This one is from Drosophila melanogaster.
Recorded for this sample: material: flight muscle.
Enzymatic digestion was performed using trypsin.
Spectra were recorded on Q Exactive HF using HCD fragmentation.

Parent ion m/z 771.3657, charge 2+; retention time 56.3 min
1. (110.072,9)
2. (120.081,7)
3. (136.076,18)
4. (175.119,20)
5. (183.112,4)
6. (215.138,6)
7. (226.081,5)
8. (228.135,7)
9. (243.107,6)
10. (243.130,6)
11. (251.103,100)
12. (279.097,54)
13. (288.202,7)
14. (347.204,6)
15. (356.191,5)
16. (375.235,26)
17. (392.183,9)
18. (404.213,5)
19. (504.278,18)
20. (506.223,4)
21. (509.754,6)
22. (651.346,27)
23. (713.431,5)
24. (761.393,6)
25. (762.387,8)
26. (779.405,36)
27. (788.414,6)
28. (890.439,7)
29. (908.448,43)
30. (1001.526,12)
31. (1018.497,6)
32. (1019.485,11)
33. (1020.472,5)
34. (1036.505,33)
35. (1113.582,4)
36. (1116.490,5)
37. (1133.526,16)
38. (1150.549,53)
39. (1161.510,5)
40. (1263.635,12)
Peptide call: DYLNQEQFESLR, probability 99%
Modified residues: none; Calculated monoisotopic mass: 1540.7158 Da; Precursor error: +0.7 ppm; Matched intensity: 86%; From protein: Klaroid, isoform D (koi, A1Z6Q0); Location: 391-402; Organism: Drosophila melanogaster
Annotated peaks:
1. (110.072,9) (?)
2. (120.081,7) (Imm-F)
3. (136.076,18) (Imm-Y)
4. (175.119,20) (y1)
5. (183.112,4) (?)
6. (215.138,6) (?)
7. (226.081,5) (?)
8. (228.135,7) (int. LN)
9. (243.107,6) (int. NQ)
10. (243.130,6) (?)
11. (251.103,100) (a2)
12. (279.097,54) (b2)
13. (288.202,7) (y2)
14. (347.204,6) (?)
15. (356.191,5) (int. LNQ)
16. (375.235,26) (y3)
17. (392.183,9) (b3)
18. (404.213,5) (?)
19. (504.278,18) (y4)
20. (506.223,4) (b4)
21. (509.754,6) (y8-H2O^2)
22. (651.346,27) (y5)
23. (713.431,5) (?)
24. (761.393,6) (y6-H2O)
25. (762.387,8) (?)
26. (779.405,36) (y6)
27. (788.414,6) (?)
28. (890.439,7) (y7-H2O)
29. (908.448,43) (y7)
30. (1001.526,12) (?)
31. (1018.497,6) (y8-H2O)
32. (1019.485,11) (y8-NH3)
33. (1020.472,5) (?)
34. (1036.505,33) (y8)
35. (1113.582,4) (?)
36. (1116.490,5) (?)
37. (1133.526,16) (y9-NH3)
38. (1150.549,53) (y9)
39. (1161.510,5) (?)
40. (1263.635,12) (y10)